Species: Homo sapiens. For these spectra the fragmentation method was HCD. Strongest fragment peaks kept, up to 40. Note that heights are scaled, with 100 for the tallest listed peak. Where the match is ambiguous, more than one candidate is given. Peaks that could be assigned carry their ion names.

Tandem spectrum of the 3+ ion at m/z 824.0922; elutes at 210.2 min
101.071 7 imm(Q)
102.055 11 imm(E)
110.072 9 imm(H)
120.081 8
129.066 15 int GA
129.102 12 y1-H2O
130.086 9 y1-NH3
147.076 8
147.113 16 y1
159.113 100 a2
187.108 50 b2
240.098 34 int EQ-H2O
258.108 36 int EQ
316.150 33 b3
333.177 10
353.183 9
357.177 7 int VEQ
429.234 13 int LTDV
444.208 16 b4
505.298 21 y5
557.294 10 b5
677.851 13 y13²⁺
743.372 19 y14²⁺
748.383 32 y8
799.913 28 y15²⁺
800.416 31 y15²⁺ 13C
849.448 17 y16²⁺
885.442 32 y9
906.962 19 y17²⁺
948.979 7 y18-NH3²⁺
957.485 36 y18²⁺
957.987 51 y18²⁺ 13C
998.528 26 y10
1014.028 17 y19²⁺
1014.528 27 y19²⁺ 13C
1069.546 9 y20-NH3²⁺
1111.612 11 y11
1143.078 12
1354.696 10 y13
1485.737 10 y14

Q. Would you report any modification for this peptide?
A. The answer is no.

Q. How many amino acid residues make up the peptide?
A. 23 residues.

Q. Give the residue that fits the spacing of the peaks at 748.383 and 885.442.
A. It works out to 137.059, which fits histidine (H) (residue mass 137.059).

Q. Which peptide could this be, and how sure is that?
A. SVEQLTDVLMNEILHGADGTSIK
Confidence in the match: confident, 99%
Next best: none found

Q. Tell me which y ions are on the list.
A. y1, y5, y8, y9, y10, y11, y13, y14, y15, y16, y17, y18 and y19.

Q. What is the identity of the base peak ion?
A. m/z 159.113, ion a2, the first 2 residues (SV), charge 1+, minus CO.